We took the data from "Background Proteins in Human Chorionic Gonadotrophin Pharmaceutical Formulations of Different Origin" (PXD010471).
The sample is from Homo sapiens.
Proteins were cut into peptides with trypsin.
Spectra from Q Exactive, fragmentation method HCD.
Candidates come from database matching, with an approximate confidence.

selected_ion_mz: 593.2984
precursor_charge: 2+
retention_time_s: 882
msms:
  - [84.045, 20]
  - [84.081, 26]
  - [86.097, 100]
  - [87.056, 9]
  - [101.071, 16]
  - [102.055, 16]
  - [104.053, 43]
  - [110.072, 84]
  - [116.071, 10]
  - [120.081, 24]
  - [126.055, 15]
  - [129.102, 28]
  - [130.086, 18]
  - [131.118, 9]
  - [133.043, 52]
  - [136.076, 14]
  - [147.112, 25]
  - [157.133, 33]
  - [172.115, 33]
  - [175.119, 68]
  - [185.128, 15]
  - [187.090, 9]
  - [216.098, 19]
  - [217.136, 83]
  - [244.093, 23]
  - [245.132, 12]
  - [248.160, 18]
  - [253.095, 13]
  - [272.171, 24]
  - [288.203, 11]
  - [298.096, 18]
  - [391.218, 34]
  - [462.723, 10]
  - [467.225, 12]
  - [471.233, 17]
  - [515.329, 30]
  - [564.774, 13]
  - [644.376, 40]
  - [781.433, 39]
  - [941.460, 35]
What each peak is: 175.119 -> y(1) | 288.203 -> y(2) | 515.329 -> y(4) | 644.376 -> y(5) | 781.433 -> y(6) | 391.218 -> y(6)++ | 941.460 -> y(7) | 471.233 -> y(7)++ | 245.132 -> b(2) | 462.723 -> y(7)-NH3++ | 217.136 -> a(2) | 216.098 -> int. EN-CO | 244.093 -> int. EN | 298.096 -> int. C(cam)H | 84.045 -> Imm-E-H2O | 86.097 -> Imm-L/I | 87.056 -> Imm-N | 102.055 -> Imm-E | 104.053 -> Imm-M | 110.072 -> Imm-H | 133.043 -> Imm-C(cam)
Assignment: MLC(cam)HENLIR (confidence 99%)
Chemical formula: C49H84N16O14S2
Monoisotopic mass: 1184.5794 Da
Matched intensity: 68%
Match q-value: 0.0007
Organism: Homo sapiens
Measured neutral mass: 1184.582 Da
Specificity: one end was not made by the enzyme